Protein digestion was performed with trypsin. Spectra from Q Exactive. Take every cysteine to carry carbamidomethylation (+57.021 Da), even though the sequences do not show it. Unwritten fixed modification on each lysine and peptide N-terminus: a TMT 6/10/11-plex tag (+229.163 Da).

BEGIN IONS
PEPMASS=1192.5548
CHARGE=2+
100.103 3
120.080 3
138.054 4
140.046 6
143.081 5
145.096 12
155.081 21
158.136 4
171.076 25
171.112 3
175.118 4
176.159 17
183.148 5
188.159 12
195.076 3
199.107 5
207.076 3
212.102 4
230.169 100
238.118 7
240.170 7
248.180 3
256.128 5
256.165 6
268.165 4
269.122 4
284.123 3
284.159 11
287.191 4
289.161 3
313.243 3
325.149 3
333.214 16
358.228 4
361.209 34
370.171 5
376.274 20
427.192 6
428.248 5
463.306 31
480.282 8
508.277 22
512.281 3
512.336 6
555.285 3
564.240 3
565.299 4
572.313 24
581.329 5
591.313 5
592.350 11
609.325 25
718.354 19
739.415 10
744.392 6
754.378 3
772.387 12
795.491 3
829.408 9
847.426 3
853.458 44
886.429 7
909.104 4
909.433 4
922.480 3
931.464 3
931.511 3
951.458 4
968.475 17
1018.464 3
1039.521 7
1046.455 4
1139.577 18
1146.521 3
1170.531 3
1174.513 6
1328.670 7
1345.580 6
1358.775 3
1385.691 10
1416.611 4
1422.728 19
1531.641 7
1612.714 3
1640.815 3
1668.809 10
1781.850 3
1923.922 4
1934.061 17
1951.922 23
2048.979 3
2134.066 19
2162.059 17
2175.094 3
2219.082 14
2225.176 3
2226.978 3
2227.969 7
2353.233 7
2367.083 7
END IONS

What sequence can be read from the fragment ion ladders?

Given a precursor m/z of 1192.5548 and a charge of 2+, the neutral mass equals 2383.095 Da.

y series, C-terminal end first, starting from the mass of water plus a proton (19.018):
y1 376.274: +357.256 = K(+229.16)
y2 463.306: +87.032 = S
y3 592.350: +129.044 = E
y4 739.415: +147.065 = F
y5 853.458: +114.043 = N
y6 968.475: +115.017 = possibly D
y7 1039.521: +71.046 = A
y ion 1612.714: +573.193 = an unassigned stretch
MH+ - last y ion: 771.39 = an unassigned stretch

Reading the b ions from the N-terminus, with a proton (1.007) as the start:
b1 361.209: +360.202 = M with the terminal +229.16
b2 508.277: +147.068 = F
b3 609.325: +101.048 = T
b4 772.387: +163.062 = Y
b5 829.408: +57.021 = G
b6 886.429: +57.021 = G
b7 1046.455: +160.026 = C(+57.02)
b8 1174.513: +128.058 = Q
b10 1345.580: +171.067 = a gap (could be G + N, in either order)
b11 1416.611: +71.031 = A
b12 1531.641: +115.030 = possibly D

From these steps alone: MFTYGGCQ<171.067>A<115.030>NFESK.

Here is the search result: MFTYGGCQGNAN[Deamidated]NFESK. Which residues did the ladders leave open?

- GN: calculated 171.064, observed 171.067
- N[Deamidated]: calculated 115.027, observed 115.030
Total: 2383.098 Da calculated, 2383.095 Da from the precursor.

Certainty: 0.99
Fragment annotation: 120.080 [imm. F], 230.169 [cleaved tag], 333.214 [a1], 361.209 [b1], 376.274 [y1], 463.306 [y2], 480.282 [a2], 508.277 [b2], 581.329 [a3], 591.313 [b3-H2O], 592.350 [y3], 609.325 [b3], 739.415 [y4], 744.392 [a4], 754.378 [b4-H2O], 772.387 [b4], 829.408 [b5], 853.458 [y5], 886.429 [b6], 951.458 [y6-NH3], 968.475 [y6], 1018.464 [a7], 1039.521 [y7], 1046.455 [b7], 1146.521 [a8], 1174.513 [b8], 1345.580 [b10], 1416.611 [b11], 1531.641 [b12], 1612.714 [y13]